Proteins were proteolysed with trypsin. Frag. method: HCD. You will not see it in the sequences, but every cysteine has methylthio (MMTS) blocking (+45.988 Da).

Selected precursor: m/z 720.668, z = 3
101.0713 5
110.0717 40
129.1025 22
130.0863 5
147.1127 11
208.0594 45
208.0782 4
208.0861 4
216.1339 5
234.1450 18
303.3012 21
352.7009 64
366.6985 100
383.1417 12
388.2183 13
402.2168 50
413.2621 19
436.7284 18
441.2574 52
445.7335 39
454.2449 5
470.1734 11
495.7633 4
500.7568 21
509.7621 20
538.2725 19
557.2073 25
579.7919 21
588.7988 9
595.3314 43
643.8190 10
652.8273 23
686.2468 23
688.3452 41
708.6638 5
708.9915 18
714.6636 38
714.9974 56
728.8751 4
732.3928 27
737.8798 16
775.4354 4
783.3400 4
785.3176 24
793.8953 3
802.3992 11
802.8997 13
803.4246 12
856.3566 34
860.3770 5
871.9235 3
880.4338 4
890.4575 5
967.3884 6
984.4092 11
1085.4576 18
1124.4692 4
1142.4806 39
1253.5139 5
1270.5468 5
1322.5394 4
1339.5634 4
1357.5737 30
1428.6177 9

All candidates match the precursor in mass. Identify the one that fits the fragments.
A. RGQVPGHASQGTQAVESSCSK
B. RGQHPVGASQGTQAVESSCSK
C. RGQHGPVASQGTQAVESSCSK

A: RGQVPGHASQGTQAVESSCSK.

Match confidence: almost certain
Assigned peaks:
101.0713,Q immonium
110.0717,H immonium
129.1025,y1-H2O
130.0863,y1-NH3
147.1127,y1
216.1339,y2-H2O
234.1450,y2
366.6985,b7^2
383.1417,y3
402.2168,b8^2
413.2621,a4
436.7284,b9-H2O^2
441.2574,b4
445.7335,b9^2
470.1734,y4
500.7568,b10-H2O^2
509.7621,b10^2
538.2725,b11^2
557.2073,y5
579.7919,b12-H2O^2
588.7988,b12^2
595.3314,b6
643.8190,b13-H2O^2
652.8273,b13^2
686.2468,y6
688.3452,b14^2
714.6636,precursor-H2O^3
714.9974,precursor-NH3^3
728.8751,b15-H2O^2
732.3928,b7
737.8798,b15^2
775.4354,a8
783.3400,y15^2
785.3176,y7
793.8953,b16-NH3^2
802.3992,b16^2
802.8997,b16^2+i
803.4246,b8
856.3566,y8
860.3770,y17^2
880.4338,b18-H2O^2
890.4575,b9
967.3884,y9-NH3
984.4092,y9
1085.4576,y10
1124.4692,y11-H2O
1142.4806,y11
1253.5139,y12-NH3
1270.5468,y12
1339.5634,y13-H2O
1357.5737,y13
1428.6177,y14